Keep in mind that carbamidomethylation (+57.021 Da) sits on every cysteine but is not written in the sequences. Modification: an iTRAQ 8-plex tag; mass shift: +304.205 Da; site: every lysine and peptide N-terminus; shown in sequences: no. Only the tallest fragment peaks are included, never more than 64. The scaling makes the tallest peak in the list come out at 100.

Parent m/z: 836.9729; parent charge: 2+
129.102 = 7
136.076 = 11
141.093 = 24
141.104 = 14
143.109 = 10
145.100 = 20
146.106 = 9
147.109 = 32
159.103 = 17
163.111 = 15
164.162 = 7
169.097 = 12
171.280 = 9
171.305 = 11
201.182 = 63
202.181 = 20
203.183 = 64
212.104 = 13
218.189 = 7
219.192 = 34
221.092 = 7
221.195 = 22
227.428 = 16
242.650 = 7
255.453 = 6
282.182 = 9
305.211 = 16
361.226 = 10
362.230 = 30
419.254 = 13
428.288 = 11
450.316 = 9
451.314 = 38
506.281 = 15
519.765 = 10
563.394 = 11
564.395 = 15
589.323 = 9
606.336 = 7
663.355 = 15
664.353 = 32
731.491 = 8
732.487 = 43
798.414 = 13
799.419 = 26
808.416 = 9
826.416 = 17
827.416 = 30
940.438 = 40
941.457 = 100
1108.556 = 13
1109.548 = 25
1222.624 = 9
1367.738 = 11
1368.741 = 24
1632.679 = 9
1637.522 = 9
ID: GGSTGYNPALK, probability 0.99
Modified residues: only the fixed ones | Theoretical neutral mass: 1671.9405 Da | Bonds covered: 8 of 10 | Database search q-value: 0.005 | Order not shown by the fragments: T4-G5, P8-A9
Assigned peaks:
129.102 = 7 [?]
136.076 = 11 [imm(Y)]
141.093 = 24 [?]
141.104 = 14 [?]
143.109 = 10 [?]
145.100 = 20 [?]
146.106 = 9 [?]
147.109 = 32 [?]
159.103 = 17 [?]
163.111 = 15 [?]
164.162 = 7 [?]
169.097 = 12 [?]
171.280 = 9 [?]
171.305 = 11 [?]
201.182 = 63 [?]
202.181 = 20 [?]
203.183 = 64 [?]
212.104 = 13 [?]
218.189 = 7 [?]
219.192 = 34 [?]
221.092 = 7 [?]
221.195 = 22 [?]
227.428 = 16 [?]
242.650 = 7 [?]
255.453 = 6 [?]
282.182 = 9 [?]
305.211 = 16 [cleaved tag]
361.226 = 10 [?]
362.230 = 30 [b1]
419.254 = 13 [b2]
428.288 = 11 [?]
450.316 = 9 [?]
451.314 = 38 [y1]
506.281 = 15 [b3]
519.765 = 10 [?]
563.394 = 11 [?]
564.395 = 15 [y2]
589.323 = 9 [b4-18]
606.336 = 7 [?]
663.355 = 15 [?]
664.353 = 32 [b5]
731.491 = 8 [?]
732.487 = 43 [y4]
798.414 = 13 [?]
799.419 = 26 [a6]
808.416 = 9 [?]
826.416 = 17 [?]
827.416 = 30 [b6]
940.438 = 40 [?]
941.457 = 100 [b7]
1108.556 = 13 [?]
1109.548 = 25 [b9]
1222.624 = 9 [b10]
1367.738 = 11 [?]
1368.741 = 24 [?]
1632.679 = 9 [?]
1637.522 = 9 [?]

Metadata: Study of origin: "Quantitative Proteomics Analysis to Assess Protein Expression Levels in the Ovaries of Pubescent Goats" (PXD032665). Taxon: Capra hircus. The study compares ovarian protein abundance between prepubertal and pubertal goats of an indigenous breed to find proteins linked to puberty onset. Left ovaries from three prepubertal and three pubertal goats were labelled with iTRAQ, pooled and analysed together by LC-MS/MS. Digested with trypsin. Run on Q Exactive HF.